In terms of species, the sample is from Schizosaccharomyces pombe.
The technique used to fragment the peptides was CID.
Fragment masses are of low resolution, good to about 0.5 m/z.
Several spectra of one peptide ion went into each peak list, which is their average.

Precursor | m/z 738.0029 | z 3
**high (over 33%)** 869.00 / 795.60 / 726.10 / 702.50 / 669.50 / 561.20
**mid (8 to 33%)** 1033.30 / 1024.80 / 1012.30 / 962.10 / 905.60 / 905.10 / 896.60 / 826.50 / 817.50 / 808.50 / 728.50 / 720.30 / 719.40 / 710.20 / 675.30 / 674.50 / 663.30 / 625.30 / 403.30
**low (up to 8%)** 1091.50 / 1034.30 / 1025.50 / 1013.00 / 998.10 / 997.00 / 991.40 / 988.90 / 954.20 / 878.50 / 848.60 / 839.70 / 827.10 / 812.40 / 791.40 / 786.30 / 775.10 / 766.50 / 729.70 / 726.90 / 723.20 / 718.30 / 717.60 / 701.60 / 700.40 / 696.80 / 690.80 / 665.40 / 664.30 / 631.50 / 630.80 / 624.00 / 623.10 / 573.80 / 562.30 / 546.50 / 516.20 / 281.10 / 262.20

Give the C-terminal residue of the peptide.
Arginine (R)

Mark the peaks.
[(561.20, "y5"), (630.80, "y11 2+"), (795.60, "y14 2+ +IES"), (869.00, "y15 2+ +F"), (962.10, "y16 2+ +W"), (1012.30, "y17 2+ +T"), (826.50, "b14 2+"), (718.30, "b6-H2O"), (817.50, "b14-H2O 2+"), (674.50, "y12 2+ or y6"), (562.30, "y5 iso1")]

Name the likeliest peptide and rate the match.
STTWFIESNYHDGLPSDSR
Certainty: very strong, 99%